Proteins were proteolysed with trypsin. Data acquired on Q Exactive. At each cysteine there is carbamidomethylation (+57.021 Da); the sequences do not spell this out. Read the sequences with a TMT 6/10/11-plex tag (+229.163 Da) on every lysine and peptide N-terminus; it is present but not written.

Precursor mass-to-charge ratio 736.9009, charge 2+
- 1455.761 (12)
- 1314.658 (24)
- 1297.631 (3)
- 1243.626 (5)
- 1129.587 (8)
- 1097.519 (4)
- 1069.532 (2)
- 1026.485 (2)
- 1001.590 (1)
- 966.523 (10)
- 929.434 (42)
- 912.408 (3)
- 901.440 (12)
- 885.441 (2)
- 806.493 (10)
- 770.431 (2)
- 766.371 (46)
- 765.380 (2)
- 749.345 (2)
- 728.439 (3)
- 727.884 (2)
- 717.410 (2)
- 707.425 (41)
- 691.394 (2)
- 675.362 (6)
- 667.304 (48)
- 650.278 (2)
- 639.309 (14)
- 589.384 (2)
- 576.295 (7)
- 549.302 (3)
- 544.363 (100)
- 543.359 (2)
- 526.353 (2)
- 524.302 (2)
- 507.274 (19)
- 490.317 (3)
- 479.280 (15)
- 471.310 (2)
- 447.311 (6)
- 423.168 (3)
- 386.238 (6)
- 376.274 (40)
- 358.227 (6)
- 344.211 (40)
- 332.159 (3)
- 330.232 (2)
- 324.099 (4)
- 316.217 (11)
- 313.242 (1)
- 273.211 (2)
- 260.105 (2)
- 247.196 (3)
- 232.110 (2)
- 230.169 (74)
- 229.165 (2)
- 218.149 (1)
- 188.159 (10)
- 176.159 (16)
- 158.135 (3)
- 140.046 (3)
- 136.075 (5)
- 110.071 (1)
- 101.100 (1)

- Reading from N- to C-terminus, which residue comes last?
  The residue is lysine (K).

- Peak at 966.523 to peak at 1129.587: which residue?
  Here the gap is 163.064, a match for tyrosine (Y) with its residue mass of 163.063.

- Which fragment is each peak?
  136.08 immonium Y; 230.17 cleaved tag; 232.11 internal CV-28; 260.11 internal CV; 316.22 a1; 324.10 internal YC; 332.16 internal YPA; 344.21 b1; 376.27 y1; 423.17 internal YCV; 447.31 y2; 479.28 a2; 507.27 b2; 526.35 y3-18; 544.36 y3; 639.31 a3; 650.28 b3-17; 667.30 b3; 707.43 y4; 749.35 b4-17; 766.37 b4; 806.49 y5; 901.44 a5; 912.41 b5-17; 929.43 b5; 966.52 y6; 1026.49 b6; 1069.53 a7; 1097.52 b7; 1129.59 y7

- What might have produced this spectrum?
  #1 NYCVYPAK	almost certain, 99%

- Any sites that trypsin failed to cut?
  Count: 0.

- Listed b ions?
  b1, b2, b3, b4, b5, b6 and b7.

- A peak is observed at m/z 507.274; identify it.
  Ion b2 is the peak at m/z 507.274: the first 2 residues (NY), charge 1+.

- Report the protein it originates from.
  non-specific serine/threonine protein kinase (NEMVEDRAFT_v1g199941, A7RP15), residues 93 to 100.